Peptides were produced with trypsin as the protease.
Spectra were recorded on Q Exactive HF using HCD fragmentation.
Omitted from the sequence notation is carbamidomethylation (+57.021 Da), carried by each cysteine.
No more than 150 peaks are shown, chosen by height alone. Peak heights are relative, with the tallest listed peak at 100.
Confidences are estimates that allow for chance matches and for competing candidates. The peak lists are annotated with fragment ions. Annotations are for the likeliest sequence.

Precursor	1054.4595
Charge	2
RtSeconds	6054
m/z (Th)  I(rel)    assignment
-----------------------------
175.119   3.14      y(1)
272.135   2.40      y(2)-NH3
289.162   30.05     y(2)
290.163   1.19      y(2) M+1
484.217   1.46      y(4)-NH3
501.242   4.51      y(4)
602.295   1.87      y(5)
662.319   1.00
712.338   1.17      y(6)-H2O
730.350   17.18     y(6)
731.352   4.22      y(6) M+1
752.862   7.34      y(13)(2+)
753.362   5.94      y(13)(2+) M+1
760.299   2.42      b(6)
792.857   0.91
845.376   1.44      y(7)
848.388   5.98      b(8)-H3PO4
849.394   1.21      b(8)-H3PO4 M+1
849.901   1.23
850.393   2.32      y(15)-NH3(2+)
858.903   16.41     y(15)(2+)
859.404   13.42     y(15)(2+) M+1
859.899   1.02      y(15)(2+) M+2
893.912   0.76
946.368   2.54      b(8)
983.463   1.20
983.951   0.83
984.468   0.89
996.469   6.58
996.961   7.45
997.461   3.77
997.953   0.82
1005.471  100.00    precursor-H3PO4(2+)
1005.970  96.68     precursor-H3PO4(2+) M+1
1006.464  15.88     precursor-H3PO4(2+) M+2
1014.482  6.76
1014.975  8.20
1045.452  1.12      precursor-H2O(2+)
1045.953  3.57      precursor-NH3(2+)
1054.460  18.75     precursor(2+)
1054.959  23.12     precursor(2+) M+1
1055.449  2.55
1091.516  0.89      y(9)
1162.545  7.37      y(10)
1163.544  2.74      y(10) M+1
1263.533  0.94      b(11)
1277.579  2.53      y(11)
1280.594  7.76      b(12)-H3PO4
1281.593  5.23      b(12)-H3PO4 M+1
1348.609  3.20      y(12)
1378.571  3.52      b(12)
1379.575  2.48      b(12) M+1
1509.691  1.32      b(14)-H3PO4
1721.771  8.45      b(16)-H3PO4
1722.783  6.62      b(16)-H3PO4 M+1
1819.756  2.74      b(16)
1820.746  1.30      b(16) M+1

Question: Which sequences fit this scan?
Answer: [-17.0265]-QIS[+79.9663]PDRADAFVDQTPDNR (0.99)

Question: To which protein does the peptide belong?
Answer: Splicing factor 3B subunit 1 domain-containing protein (sftb-1, G5EEQ8), residues 132 to 149.

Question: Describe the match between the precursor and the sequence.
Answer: Calculated m/z 1054.4577 implies an error of +1.7 ppm.